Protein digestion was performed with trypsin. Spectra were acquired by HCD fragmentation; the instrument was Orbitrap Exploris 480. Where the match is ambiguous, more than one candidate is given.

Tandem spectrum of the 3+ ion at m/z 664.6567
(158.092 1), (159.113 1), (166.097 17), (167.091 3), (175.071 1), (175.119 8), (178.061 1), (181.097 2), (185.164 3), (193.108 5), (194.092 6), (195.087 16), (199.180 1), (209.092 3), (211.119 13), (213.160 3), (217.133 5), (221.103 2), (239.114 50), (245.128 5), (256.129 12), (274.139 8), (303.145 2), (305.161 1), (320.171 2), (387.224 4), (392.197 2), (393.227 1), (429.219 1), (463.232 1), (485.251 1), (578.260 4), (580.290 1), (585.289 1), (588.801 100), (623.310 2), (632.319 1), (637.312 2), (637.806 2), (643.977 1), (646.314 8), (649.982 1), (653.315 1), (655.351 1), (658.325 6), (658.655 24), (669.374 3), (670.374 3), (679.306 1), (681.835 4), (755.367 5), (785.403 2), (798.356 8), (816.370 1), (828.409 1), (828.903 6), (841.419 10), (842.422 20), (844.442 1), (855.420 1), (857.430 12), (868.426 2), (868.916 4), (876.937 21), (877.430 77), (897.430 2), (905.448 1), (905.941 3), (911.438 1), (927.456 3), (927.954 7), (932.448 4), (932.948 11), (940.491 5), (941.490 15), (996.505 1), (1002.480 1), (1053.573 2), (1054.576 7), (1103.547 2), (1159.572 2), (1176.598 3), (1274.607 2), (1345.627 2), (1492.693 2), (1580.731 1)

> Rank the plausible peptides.
HTPFFAN(+0.98)YRPQFYFR (0.99)

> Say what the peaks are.
588.801 -> y8++; 877.430 -> y13++; 239.114 -> b2; 658.655 -> parent-H2O+++; 211.119 -> a2; 857.430 -> y6; 175.119 -> y1; 798.356 -> b7-H2O; 646.314 -> y9++; 927.954 -> y14++; 828.903 -> y12++; 755.367 -> y11++; 217.133 -> int PF-CO; 245.128 -> int PF; 578.260 -> int PFFAN(+0.98); 868.916 -> y13-NH3++; 681.835 -> y10++; 1176.598 -> y8; 221.103 -> b2-H2O; 392.197 -> int PFF; 637.806 -> y9-NH3++; 320.171 -> int YR; 1345.627 -> y10-NH3; 1274.607 -> y9-NH3; 1159.572 -> y8-NH3; 1492.693 -> y11-NH3; 429.219 -> y6++; 585.289 -> y13+++; 305.161 -> y2-NH3; 158.092 -> y1-NH3; 463.232 -> int PFFA; 816.370 -> b7; 632.319 -> y4; 996.505 -> y7-NH3; 580.290 -> y8-NH3++; 485.251 -> y3